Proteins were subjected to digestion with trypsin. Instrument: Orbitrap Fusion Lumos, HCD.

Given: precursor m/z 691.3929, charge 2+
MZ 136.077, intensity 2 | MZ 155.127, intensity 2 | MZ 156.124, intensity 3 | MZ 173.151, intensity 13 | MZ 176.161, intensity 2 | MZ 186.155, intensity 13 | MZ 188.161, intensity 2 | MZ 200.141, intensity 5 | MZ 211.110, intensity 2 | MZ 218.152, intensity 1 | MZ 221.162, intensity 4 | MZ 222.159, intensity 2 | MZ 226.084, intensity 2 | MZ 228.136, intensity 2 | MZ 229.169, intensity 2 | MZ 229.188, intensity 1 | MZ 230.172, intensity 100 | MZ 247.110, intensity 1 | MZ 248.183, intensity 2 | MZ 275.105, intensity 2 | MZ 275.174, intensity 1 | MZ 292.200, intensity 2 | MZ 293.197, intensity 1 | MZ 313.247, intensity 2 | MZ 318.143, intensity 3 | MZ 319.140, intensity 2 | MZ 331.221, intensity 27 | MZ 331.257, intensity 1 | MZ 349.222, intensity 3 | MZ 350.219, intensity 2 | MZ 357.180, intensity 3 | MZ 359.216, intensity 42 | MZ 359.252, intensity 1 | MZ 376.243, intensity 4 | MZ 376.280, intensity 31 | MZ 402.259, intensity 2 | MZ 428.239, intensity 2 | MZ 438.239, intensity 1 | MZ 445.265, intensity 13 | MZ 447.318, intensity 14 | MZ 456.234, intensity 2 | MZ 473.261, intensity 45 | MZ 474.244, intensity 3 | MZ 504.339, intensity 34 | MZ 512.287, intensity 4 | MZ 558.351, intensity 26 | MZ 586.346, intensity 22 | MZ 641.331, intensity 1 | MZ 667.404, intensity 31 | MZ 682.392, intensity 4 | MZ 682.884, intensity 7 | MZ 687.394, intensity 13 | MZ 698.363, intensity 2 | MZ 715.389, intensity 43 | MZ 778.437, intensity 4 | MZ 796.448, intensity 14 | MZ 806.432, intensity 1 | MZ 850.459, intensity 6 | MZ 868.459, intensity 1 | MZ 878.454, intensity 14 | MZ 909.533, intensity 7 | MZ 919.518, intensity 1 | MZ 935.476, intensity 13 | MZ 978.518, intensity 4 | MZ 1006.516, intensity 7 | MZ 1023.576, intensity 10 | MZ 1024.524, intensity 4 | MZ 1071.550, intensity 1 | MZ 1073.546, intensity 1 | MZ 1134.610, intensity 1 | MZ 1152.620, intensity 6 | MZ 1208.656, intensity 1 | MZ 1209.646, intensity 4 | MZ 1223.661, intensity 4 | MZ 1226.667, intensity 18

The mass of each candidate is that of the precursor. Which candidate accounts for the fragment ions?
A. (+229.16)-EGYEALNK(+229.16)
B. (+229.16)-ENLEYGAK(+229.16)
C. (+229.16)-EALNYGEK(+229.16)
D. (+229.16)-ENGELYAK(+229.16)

Candidate B.

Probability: 99%
Peaks accounted for:
  136.077 immonium Y
  200.141 int NL-28
  228.136 int NL
  230.172 tag ion
  331.221 a1
  357.180 int NLE
  359.216 b1
  359.252 y1-17
  376.280 y1
  445.265 a2
  447.318 y2
  456.234 b2-17
  473.261 b2
  504.339 y3
  512.287 y7(2+)
  558.351 a3
  586.346 b3
  667.404 y4
  682.392 precursor-18(2+)
  682.884 precursor-17(2+)
  687.394 a4
  698.363 b4-17
  715.389 b4
  778.437 y5-18
  796.448 y5
  850.459 a5
  878.454 b5
  909.533 y6
  935.476 b6
  978.518 a7
  1006.516 b7
  1023.576 y7